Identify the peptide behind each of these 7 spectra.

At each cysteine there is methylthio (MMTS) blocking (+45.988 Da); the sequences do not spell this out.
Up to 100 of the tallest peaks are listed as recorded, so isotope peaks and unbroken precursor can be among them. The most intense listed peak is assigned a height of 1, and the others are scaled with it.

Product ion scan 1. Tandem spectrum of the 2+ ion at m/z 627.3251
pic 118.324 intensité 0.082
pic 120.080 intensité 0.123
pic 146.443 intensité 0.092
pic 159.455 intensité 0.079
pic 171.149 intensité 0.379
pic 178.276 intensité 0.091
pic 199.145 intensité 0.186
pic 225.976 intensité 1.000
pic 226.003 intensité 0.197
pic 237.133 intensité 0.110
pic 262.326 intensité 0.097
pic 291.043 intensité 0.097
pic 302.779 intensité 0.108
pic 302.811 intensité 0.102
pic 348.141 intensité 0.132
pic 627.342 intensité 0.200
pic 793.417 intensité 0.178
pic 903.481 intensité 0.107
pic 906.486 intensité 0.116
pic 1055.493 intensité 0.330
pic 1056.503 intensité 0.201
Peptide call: VVCLIQNGSFK
Probability correct: 0.90
Observed mass: 1252.636 Da
Peak labels:
- y7, 793.417
- y9, 1055.493
- b2, 199.145
- b3, 348.141
- a2, 171.149
- imm. F, 120.080
- y9 isotope, 1056.503

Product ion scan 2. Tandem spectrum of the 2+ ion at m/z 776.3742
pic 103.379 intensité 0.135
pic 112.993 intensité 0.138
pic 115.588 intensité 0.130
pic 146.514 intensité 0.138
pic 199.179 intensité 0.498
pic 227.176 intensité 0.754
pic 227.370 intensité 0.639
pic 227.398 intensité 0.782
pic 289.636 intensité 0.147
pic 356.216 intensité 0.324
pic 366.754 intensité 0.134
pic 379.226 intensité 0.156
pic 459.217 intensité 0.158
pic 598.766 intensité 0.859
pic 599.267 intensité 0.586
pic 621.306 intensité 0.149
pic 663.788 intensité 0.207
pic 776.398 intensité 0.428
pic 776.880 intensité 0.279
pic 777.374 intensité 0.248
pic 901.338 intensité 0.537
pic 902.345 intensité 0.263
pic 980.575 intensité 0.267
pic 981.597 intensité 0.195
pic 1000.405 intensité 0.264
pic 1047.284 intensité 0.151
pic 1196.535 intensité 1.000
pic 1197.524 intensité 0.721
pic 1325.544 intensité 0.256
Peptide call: LLEPVVCMSDMLR
Probability correct: 0.90
Observed mass: 1550.734 Da
Peak labels:
- y5, 621.306
- y7, 901.338
- y8, 1000.405
- y10, 1196.535
- y10++, 598.766
- y11, 1325.544
- b2, 227.176
- b3, 356.216
- a2, 199.179
- y10++ isotope, 599.267
- y7 isotope, 902.345

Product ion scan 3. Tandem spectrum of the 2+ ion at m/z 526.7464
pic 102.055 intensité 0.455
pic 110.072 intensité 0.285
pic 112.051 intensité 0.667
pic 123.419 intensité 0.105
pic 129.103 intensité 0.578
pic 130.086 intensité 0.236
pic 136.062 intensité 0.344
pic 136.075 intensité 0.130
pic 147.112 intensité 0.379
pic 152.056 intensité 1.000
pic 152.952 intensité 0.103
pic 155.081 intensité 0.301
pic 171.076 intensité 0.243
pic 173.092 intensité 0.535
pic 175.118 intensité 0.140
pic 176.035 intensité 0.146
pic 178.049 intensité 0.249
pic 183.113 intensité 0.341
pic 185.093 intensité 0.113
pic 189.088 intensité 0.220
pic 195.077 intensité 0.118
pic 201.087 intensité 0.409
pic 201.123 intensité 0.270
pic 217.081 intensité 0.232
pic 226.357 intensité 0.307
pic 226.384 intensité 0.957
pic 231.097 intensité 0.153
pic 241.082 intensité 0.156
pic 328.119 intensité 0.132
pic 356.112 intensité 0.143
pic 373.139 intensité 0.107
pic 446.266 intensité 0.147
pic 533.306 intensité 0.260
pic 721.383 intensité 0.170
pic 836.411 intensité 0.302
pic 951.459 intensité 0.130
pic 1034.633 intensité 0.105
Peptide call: TDDSTSGLTR
Probability correct: 0.90
Observed mass: 1051.478 Da
Peak labels:
- y1, 175.118
- y4, 446.266
- y5, 533.306
- y7, 721.383
- y8, 836.411
- b2, 217.081
- a2, 189.088

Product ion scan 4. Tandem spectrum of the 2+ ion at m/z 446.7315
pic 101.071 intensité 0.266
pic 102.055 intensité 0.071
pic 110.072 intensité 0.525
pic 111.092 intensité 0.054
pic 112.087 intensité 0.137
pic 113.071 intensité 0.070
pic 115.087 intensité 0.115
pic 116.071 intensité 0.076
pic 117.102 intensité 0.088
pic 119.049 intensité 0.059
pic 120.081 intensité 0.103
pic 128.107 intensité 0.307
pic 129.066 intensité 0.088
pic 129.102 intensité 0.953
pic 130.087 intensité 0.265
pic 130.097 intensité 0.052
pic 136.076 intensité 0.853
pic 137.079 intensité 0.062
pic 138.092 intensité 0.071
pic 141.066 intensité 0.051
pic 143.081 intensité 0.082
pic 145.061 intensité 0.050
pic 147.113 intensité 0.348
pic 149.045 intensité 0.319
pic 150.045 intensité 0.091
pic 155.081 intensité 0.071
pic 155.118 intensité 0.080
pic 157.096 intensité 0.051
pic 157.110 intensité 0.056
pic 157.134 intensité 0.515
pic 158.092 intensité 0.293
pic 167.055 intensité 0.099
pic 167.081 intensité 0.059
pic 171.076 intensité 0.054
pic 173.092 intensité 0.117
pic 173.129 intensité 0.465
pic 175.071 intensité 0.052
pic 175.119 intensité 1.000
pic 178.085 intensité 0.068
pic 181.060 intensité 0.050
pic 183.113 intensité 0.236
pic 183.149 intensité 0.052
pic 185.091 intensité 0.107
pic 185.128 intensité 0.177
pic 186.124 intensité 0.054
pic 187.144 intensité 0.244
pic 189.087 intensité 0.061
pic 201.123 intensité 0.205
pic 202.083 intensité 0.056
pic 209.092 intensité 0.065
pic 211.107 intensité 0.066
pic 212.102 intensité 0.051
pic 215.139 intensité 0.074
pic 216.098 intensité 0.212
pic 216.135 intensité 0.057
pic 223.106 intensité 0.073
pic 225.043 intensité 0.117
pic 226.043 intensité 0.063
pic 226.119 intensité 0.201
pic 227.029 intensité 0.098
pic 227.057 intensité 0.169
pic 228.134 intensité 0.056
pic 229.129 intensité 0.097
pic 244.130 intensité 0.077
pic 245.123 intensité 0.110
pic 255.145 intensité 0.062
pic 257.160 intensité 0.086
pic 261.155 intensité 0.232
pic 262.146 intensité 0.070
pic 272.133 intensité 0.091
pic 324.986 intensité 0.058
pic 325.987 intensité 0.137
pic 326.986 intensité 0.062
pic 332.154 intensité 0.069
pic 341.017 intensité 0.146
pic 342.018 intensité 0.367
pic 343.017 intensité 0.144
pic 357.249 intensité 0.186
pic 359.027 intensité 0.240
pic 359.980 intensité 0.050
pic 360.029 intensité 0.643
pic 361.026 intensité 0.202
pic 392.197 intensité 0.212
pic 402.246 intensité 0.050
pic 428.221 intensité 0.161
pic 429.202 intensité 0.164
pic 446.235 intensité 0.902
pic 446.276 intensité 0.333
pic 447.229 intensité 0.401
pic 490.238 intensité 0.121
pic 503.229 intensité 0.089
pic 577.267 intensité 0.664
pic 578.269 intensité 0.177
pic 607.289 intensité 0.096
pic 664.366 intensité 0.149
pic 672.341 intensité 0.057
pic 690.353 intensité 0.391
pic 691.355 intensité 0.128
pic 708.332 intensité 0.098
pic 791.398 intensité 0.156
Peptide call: LATSQMNK
Probability correct: 0.90
Observed mass: 891.448 Da
Peak labels:
- y1, 147.113
- y2, 261.155
- y3, 392.197
- y5, 607.289
- y6, 708.332
- b2, 185.128
- y1-H2O, 129.102
- y1-NH3, 130.087
- y2-NH3, 244.130
- y4-NH3, 503.229
- a2, 157.134
- imm. Q, 101.071

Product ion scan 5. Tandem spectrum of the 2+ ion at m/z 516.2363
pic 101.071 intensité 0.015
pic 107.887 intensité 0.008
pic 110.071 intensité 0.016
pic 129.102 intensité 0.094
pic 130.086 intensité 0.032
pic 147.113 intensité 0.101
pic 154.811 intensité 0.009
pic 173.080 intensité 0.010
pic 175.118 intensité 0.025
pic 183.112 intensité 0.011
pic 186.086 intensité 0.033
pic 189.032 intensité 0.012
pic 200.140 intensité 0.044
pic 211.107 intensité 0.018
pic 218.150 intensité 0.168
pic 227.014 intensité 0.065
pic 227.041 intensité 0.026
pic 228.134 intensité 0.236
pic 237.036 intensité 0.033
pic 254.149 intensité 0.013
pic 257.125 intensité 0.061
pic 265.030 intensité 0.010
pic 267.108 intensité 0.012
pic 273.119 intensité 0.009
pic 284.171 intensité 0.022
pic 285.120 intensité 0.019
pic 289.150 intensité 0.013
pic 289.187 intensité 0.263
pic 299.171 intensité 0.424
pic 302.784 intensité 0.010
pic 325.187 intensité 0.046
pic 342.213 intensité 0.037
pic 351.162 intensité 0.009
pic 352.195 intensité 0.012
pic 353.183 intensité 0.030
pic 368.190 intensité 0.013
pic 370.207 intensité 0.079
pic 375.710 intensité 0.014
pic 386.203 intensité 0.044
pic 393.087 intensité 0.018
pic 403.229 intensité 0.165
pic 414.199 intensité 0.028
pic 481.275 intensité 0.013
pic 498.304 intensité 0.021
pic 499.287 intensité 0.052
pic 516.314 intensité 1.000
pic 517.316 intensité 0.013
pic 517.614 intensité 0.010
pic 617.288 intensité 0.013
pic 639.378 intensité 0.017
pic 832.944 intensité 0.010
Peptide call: DCQLLEHK
Probability correct: 0.90
Observed mass: 1030.458 Da
Peak labels:
- y1, 147.113
- y2, 284.171
- y5, 639.378
- b2, 265.030
- b3, 393.087
- y1-H2O, 129.102
- y1-NH3, 130.086
- y6-NH3++, 375.710
- a2, 237.036
- imm. Q, 101.071
- imm. H, 110.071

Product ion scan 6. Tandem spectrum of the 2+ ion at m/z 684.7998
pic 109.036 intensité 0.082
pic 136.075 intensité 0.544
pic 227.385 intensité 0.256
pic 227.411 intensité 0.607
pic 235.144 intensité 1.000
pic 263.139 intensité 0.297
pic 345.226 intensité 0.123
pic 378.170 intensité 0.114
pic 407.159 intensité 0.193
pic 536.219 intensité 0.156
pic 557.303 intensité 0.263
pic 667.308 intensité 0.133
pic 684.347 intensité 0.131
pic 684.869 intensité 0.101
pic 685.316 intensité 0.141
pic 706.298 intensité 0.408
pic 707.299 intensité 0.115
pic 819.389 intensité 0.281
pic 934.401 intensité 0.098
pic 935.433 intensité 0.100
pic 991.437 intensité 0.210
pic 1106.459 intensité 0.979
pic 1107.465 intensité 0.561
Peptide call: YVDGDLCPDGIR
Probability correct: 0.99
Observed mass: 1367.585 Da
Peak labels:
- y3, 345.226
- y5, 557.303
- y6, 706.298
- y7, 819.389
- y8, 934.401
- y9, 991.437
- y10, 1106.459
- b2, 263.139
- b3, 378.170
- a2, 235.144
- imm. Y, 136.075
- y6 isotope, 707.299
- y10 isotope, 1107.465

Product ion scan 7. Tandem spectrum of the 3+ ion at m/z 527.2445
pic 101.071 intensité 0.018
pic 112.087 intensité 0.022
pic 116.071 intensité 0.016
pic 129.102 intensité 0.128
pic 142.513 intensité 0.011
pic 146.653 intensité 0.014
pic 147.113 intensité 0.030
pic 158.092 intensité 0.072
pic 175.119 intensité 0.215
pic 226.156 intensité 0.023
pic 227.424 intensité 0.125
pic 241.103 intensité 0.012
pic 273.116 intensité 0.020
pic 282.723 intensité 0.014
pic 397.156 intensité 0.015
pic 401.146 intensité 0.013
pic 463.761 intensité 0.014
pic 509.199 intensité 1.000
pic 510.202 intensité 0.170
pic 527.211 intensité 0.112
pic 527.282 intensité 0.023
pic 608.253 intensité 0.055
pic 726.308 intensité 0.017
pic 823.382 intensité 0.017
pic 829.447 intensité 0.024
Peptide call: KPSGSGDQSKPNCTK
Probability correct: 0.90
Observed mass: 1578.712 Da
Peak labels:
- y1, 147.113
- y3, 397.156
- y5, 608.253
- y7, 823.382
- y14++, 726.308
- b2, 226.156
- y1-H2O, 129.102
- y2-NH3++, 116.071
- imm. Q, 101.071

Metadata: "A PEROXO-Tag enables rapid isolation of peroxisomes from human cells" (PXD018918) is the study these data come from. The biological source of the sample is Homo sapiens. Sample conditions: strain: HEK293T; material: whole-cell lysate; extract: none (whole-cell digest); pool: Control-PEROXO and HA-PEROXO cells combined, high pH fractionated. Enzyme: trypsin. The peptides were measured on Q Exactive HF-X.